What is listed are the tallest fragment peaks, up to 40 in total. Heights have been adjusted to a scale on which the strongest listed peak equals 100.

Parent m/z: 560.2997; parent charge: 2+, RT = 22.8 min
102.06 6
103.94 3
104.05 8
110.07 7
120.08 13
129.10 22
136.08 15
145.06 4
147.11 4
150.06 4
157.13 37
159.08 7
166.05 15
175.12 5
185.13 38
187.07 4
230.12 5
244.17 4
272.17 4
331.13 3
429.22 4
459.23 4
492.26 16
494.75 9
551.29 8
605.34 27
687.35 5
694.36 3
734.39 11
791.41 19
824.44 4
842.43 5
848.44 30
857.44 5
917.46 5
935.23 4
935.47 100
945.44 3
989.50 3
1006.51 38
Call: IASGGELSRVM
Match confidence: secure, 99%
Elemental formula: C46H82N14O16S
Precursor mass error: +8.4 ppm
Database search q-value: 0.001
Protein: DNA repair protein RecN (SAMN02745219_02221, A0A1M6I6M8)
Residues whose order the peaks leave open: S8-V10
Annotation: 102.06 [imm E], 104.05 [imm M], 145.06 [int. SG], 150.06 [y1+], 157.13 [a2+], 159.08 [int. AS], 185.13 [b2+], 187.07 [int. GE], 244.17 [a3+], 331.13 [int. SGGE], 459.23 [y9-H2O++], 492.26 [y4+], 494.75 [y10-H2O++], 551.29 [parent-H2O++], 605.34 [y5+], 734.39 [y6+], 791.41 [y7+], 848.44 [y8+], 917.46 [y9-H2O+], 935.47 [y9+], 1006.51 [y10+]

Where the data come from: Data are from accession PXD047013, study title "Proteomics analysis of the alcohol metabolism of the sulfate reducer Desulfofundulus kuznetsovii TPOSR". In terms of species, the sample is from Desulfofundulus sp. TPOSR. Sample conditions: strain: TPOSR (DSM 110707); genome: GCF_011393055.1; material: cells; treatment: methanol (20 mM) as electron donor; time: mid-exponential phase. Digestion protease: trypsin. Acquired on Orbitrap Exploris 480 with HCD.